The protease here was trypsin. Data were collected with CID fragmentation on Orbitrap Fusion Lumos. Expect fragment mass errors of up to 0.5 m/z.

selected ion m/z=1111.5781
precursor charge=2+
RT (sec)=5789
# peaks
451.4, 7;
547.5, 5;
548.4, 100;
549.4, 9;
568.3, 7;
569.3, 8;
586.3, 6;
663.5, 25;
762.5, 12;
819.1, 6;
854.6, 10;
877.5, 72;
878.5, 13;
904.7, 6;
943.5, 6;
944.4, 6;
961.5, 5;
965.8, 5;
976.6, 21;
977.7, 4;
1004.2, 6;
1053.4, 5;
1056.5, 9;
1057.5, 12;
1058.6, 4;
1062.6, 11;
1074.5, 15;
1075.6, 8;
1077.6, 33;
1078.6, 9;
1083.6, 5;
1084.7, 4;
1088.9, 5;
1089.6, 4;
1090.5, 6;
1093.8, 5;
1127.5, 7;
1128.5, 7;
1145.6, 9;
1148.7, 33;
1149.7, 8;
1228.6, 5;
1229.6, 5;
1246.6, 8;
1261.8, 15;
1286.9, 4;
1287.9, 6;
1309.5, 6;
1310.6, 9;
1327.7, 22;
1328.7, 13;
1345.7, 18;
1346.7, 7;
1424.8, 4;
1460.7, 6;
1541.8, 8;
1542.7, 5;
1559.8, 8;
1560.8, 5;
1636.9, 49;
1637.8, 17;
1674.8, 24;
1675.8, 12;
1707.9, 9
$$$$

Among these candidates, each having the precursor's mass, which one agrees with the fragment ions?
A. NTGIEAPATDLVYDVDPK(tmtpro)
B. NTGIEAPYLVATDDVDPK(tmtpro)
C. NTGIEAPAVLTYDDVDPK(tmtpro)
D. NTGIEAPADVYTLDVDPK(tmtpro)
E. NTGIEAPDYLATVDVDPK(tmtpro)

Answer E: NTGIEAPDYLATVDVDPK(tmtpro).

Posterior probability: 99%
Marked peaks:
mz,ion
451.4,y1
548.4,y2
549.4,y2 isotope
568.3,b6-18
569.3,b6-17
586.3,b6
663.5,y3
762.5,y4
819.1,y12^2+
854.6,y13^2+
877.5,y5
878.5,y5 isotope
943.5,b9-18
944.4,b9-17
961.5,b9
976.6,y6
977.7,y6 isotope
1004.2,y16^2+
1056.5,b10-18
1057.5,b10-17
1058.6,b10-17 isotope
1074.5,b10
1075.6,b10 isotope
1077.6,y7
1078.6,y7 isotope
1127.5,b11-18
1145.6,b11
1148.7,y8
1149.7,y8 isotope
1228.6,b12-18
1246.6,b12
1261.8,y9
1327.7,b13-18
1345.7,b13
1346.7,b13 isotope
1424.8,y10
1460.7,b14
1541.8,b15-18
1559.8,b15
1560.8,b15 isotope
1636.9,y12
1637.8,y12 isotope
1674.8,b16
1675.8,b16 isotope
1707.9,y13